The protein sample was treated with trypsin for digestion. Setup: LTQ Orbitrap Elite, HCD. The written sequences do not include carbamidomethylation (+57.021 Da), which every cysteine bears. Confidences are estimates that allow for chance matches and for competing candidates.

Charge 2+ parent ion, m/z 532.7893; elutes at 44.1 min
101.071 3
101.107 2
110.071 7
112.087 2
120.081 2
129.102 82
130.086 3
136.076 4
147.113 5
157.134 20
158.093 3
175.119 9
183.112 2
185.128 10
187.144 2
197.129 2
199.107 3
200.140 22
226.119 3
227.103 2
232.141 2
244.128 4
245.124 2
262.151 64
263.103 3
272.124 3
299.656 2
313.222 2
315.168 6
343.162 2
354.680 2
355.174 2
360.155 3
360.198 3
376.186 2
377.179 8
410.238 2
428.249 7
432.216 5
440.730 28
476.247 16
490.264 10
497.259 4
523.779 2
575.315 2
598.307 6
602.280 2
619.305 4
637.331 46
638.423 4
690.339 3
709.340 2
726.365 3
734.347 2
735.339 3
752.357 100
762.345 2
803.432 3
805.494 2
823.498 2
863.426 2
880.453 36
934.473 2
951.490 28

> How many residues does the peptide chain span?
Number of residues: 9.

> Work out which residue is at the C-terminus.
Arginine [R].

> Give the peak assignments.
mz,ion
101.107,K immonium
112.087,R-NH3 immonium
120.081,F immonium
157.134,a2
158.093,y1-NH3
175.119,y1
185.128,b2
200.140,int. AK
244.128,int. KD
245.124,y2-NH3
262.151,y2
263.103,int. DF
313.222,b3
315.168,int. AKD
360.155,y3-NH3
376.186,int. DFL
377.179,y3
410.238,b4-H2O
428.249,b4
432.216,y7-NH3^2+
440.730,y7^2+
476.247,y8^2+
490.264,y4
575.315,b5
637.331,y5
734.347,y6-H2O
752.357,y6
803.432,b7
863.426,y7-NH3
880.453,y7
951.490,y8

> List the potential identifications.
1. IAKDFLDSR (99%)

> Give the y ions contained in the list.
y1, y2, y3, y4, y5, y6, y7 and y8.

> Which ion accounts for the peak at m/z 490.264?
The identity of the m/z 490.264 peak is y4: the last 4 residues (LDSR), charge 1+.

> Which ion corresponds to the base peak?
m/z 752.357 corresponds to y6, i.e. the last 6 residues (DFLDSR), charge 1+.

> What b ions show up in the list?
b2, b3, b4, b5 and b7.